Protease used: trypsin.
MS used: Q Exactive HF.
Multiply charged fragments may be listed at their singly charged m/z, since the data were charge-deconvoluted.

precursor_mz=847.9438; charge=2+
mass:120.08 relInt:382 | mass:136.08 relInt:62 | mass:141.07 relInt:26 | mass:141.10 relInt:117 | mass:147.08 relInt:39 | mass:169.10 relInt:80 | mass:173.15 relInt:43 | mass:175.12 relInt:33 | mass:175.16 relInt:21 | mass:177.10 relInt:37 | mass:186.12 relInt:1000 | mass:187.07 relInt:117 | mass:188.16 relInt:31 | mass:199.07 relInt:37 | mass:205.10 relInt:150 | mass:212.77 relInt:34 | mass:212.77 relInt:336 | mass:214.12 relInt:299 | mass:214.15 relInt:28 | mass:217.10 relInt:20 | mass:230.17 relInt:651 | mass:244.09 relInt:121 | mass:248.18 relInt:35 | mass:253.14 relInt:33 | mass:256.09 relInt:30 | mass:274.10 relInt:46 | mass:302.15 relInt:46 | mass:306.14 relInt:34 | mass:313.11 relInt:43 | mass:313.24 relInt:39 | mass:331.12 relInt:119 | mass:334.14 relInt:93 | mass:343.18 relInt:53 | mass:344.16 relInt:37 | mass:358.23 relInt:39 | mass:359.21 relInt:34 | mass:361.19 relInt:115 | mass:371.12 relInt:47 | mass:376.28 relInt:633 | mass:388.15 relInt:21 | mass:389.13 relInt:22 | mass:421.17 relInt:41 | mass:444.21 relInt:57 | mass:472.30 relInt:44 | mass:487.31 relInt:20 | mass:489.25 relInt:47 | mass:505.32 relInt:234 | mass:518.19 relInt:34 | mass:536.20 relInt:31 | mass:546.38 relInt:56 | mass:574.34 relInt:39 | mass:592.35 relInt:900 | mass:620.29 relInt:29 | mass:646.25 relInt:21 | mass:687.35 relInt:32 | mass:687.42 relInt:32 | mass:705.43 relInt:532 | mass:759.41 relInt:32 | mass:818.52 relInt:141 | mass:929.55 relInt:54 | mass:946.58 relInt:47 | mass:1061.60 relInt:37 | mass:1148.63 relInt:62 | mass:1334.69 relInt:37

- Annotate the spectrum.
  376.28 (y1), 505.32 (y2), 592.35 (y3), 705.43 (y4), 818.52 (y5), 946.58 (y6), 1061.60 (y7), 1148.63 (y8), 1334.69 (y10), 214.12 (b2), 361.19 (b3), 487.31 (y2-H2O), 574.34 (y3-H2O), 687.42 (y4-H2O), 929.55 (y6-NH3), 343.18 (b3-H2O), 344.16 (b3-NH3), 186.12 (a2), 177.10 (FG-CO internal), 187.07 (GE internal), 205.10 (FG internal), 244.09 (DQ internal), 256.09 (GES-H2O internal), 274.10 (GES internal), 313.11 (SDQ-H2O internal), 331.12 (SDQ internal), 334.14 (FGE internal), 389.13 (GESD internal), 421.17 (FGES internal), 444.21 (SDQL internal), 120.08 (imm(F)), 230.17 (whole tag)

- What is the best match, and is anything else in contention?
  NVFGESDQLISEK(+229.16) (confidence 99%)

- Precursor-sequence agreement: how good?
  The m/z calculates to 847.9436, so the error is +0.3 ppm.